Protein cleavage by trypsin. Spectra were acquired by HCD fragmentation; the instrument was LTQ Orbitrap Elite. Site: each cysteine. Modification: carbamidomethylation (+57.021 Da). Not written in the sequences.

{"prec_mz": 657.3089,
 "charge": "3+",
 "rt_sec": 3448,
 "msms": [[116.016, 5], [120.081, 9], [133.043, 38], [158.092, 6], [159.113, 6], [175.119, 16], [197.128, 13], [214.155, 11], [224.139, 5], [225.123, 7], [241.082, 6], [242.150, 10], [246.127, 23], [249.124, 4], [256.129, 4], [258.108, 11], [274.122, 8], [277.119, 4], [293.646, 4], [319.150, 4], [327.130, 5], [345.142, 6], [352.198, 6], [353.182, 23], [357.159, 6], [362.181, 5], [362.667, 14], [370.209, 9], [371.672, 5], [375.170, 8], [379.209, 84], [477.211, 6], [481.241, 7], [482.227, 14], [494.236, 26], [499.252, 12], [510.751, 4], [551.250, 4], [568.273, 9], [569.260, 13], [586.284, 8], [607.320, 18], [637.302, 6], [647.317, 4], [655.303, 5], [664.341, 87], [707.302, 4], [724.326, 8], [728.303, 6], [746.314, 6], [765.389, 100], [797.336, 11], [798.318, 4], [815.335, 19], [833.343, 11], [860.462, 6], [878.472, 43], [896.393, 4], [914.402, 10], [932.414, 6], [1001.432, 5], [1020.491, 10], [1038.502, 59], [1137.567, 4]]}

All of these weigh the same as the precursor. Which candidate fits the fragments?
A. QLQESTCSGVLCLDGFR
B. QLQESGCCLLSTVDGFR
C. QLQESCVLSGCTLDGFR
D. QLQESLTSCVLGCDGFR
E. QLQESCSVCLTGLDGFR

Option E. b and y ions matched in the spectrum: 8 for A, 7 for B, 9 for C, 7 for D and 16 for E.

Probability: 99%
Identified fragments: 765.389 y(7), 664.341 y(6), 379.209 y(3), 1038.502 y(9), 878.472 y(8), 133.043 C(cam) immonium, 494.236 y(4), 246.127 CL-CO internal, 353.182 b(3)-NH3, 815.335 b(7)-H2O, 607.320 y(5), 175.119 y(1), 482.227 b(4)-NH3, 569.260 b(5)-NH3, 499.252 b(4), 833.343 b(7), 258.108 QE internal, 214.155 a(2), 1020.491 y(9)-H2O, 242.150 b(2), 914.402 b(8)-H2O, 370.209 b(3), 568.273 b(5)-H2O, 120.081 F immonium, 375.170 CLT internal, 586.284 b(5), 274.122 CL internal, 481.241 b(4)-H2O, 225.123 b(2)-NH3, 728.303 b(6)-H2O, 860.462 y(8)-H2O, 357.159 CLT-H2O internal, 477.211 y(4)-NH3, 932.414 b(8), 352.198 b(3)-H2O, 345.142 QES internal, 158.092 y(1)-NH3, 746.314 b(6), 327.130 QES-H2O internal, 362.181 y(3)-NH3, 224.139 b(2)-H2O, 510.751 y(9)-H2O 2+, 1137.567 y(10), 647.317 y(6)-NH3